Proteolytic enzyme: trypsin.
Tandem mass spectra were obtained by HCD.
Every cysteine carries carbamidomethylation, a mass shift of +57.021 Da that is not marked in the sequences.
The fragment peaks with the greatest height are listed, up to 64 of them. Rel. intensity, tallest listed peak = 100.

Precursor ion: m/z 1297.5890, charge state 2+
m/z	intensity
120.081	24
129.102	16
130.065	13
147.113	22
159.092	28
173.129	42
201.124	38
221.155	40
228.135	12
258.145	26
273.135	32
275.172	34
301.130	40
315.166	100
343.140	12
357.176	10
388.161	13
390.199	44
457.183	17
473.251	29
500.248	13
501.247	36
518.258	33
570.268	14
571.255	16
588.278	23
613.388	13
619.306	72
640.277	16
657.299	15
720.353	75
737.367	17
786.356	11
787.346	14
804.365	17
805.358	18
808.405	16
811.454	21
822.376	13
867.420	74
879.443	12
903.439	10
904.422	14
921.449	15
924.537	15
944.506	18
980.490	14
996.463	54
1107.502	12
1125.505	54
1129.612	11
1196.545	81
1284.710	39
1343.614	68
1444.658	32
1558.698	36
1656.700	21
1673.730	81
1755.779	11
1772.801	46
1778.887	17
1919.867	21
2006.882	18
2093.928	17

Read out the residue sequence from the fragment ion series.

The neutral mass of the precursor (m/z 1297.5890, 2+) is 2593.163 Da.

Stepping through the y ions from the C-terminus, beginning from water plus a proton (19.018):
y1 147.113: +128.095 = K
y2 275.172: +128.059 = Q
y3 390.199: +115.027 = tentatively D
y4 518.258: +128.059 = Q
y5 619.306: +101.048 = T
y6 720.353: +101.047 = T
y7 867.420: +147.067 = F
y8 996.463: +129.043 = E
y9 1125.505: +129.042 = E
y10 1196.545: +71.040 = A
y11 1343.614: +147.069 = F
y12 1444.658: +101.044 = T
y13 1558.698: +114.040 = N
y14 1673.730: +115.032 = D
y15 1772.801: +99.071 = V
y16 1919.867: +147.066 = F
y17 2006.882: +87.015 = S
y18 2093.928: +87.046 = S
End of the y ladder to MH+: 500.24 = a gap, left open

b series, reading in from the N-terminus, initial value a proton (1.007):
b2 201.124: +200.117 = perhaps L/I + S, or T + V (order unknown)
b3 315.166: +114.042 = N
b4 501.247: +186.081 = W
b5 588.278: +87.031 = S
b7 822.376: +234.098 = perhaps A + Y, or F + S, or H + P (order unknown)
b8 921.449: +99.073 = V

Result: [gap 200.117]NWSSFVDNTFAEEFTTQ[gap 115.027]QK, incomplete where a mass is shown.

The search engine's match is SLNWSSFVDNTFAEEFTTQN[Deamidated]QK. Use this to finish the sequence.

- SL: calculated 200.116, observed 200.117
- N[Deamidated]: calculated 115.027, observed 115.027
Calculated mass 2593.161 Da; observed 2593.163 Da.

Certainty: strong, 95%
Ions assigned: 120.081 imm F, 129.102 y1-18, 147.113 y1, 159.092 imm W, 173.129 a2, 201.124 b2, 228.135 int LN, 258.145 y2-17, 273.135 int NW-28, 275.172 y2, 301.130 int NW, 315.166 b3, 388.161 int NWS, 390.199 y3, 473.251 a4, 500.248 y4-18, 501.247 b4, 518.258 y4, 570.268 b5-18, 571.255 b5-17, 588.278 b5, 619.306 y5, 657.299 b6-18, 720.353 y6, 804.365 b7-18, 805.358 b7-17, 822.376 b7, 867.420 y7, 903.439 b8-18, 904.422 b8-17, 921.449 b8, 996.463 y8, 1107.502 y9-18, 1125.505 y9, 1196.545 y10, 1343.614 y11, 1444.658 y12, 1558.698 y13, 1656.700 y14-17, 1673.730 y14, 1755.779 y15-17, 1772.801 y15, 1919.867 y16, 2006.882 y17, 2093.928 y18